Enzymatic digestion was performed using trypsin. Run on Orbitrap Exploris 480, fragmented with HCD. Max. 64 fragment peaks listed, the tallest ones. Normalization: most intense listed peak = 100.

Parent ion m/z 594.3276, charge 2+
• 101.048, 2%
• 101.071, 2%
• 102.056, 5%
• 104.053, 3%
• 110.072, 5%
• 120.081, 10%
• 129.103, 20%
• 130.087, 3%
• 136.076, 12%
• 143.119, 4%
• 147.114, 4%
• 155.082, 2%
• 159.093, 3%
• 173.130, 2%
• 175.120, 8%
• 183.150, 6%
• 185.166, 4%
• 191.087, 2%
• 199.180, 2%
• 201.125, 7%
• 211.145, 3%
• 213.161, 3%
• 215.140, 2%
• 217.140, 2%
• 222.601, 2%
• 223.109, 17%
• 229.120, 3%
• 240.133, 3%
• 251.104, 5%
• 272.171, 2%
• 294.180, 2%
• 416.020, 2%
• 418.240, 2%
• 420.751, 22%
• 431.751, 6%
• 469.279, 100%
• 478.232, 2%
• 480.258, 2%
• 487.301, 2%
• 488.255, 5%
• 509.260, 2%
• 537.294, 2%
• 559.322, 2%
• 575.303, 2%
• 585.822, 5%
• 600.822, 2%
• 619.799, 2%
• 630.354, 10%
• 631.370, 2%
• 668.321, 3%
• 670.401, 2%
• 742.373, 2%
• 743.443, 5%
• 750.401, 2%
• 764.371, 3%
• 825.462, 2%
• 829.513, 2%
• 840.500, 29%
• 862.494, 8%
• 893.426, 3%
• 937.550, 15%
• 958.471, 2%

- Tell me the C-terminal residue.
  Arginine, R.

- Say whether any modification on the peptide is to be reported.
  No reportable modification.

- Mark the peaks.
  102.056 imm E
136.076 imm Y
175.120 y_1
183.150 internal-PL-CO
211.145 internal-PL
223.109 a_2
251.104 b_2
420.751 y_8^2+
469.279 y_9^2+
559.322 y_5
630.354 y_6
743.443 y_7
840.500 y_8
937.550 y_9

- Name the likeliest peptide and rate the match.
  SYPPLAELAAR
Conf.: 99%